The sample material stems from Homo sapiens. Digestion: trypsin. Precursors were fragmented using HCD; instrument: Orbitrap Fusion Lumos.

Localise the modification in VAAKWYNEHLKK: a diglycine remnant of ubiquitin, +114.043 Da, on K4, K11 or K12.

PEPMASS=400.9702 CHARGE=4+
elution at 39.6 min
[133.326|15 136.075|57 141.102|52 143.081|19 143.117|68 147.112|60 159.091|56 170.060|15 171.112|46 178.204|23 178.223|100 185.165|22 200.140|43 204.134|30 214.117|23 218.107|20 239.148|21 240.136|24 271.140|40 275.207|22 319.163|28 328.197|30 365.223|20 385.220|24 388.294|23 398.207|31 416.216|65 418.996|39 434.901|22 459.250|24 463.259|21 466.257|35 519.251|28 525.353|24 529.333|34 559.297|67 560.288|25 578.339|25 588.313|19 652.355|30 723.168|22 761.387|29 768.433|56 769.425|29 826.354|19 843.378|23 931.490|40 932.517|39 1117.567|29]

With the modification on K4 there is a fit to y7++ at 466.257, y8++ at 559.297 and y7+ at 931.490; with it on K11 there is not. The fragment evidence, y1+ at 147.112, y8++ at 559.297 and y7+ at 931.490, agrees with K4 but not with K12. The modification is assigned to K4: VAAK[+114.0429]WYNEHLKK.

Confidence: near certain
Peak labels: 136.075 [immonium Y]; 143.117 [a2+]; 147.112 [y1+]; 159.091 [immonium W]; 171.112 [b2+]; 275.207 [y2+]; 385.220 [int. AAK[+114.0429]]; 388.294 [y3+]; 466.257 [y7++]; 525.353 [y4+]; 559.297 [y8++]; 652.355 [b5-H2O+]; 768.433 [y6+]; 931.490 [y7+]; 1117.567 [y8+]